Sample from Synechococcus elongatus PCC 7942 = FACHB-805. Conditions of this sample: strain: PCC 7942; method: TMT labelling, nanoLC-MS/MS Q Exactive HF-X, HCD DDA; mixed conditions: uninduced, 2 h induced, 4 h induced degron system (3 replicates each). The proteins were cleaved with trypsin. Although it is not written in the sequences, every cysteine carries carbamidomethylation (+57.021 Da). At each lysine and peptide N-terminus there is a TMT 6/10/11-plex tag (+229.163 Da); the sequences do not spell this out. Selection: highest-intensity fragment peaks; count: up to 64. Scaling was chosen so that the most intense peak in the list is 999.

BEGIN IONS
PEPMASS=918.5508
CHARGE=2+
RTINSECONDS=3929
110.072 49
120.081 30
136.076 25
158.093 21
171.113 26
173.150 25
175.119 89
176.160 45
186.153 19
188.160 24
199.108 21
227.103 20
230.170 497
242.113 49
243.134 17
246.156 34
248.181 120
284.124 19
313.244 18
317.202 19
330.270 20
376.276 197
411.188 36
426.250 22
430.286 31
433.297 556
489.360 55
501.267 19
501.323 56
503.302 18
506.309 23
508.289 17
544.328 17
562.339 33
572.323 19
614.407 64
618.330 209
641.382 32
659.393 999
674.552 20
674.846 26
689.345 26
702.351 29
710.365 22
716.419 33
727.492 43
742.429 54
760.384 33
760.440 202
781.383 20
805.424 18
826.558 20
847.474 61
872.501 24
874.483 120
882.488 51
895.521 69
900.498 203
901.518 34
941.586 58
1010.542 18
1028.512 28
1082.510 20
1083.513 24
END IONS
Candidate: SLALLVDGPHDLK
Reliability: 0.99
Chemical formula: C78[13C]8H144N18[15N]2O23 | Error: -2.8 ppm | Backbone bonds with an ion: 9 of 12 | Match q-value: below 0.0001 | Protein: Pentapeptide repeat (Synpcc7942_0415, Q31R72) | Protein's organism: Synechococcus elongatus | Residues the ladder does not order: G8-D11
Assignments: y10-18^2 659.393, tag ion 230.170, y1 376.276, y6 895.521, b4 614.407, b7 941.586, b3 501.323, y2 489.360, immonium H 110.072, b5 727.492, b2 430.286, b6 826.558, b1 317.202, y7 1010.542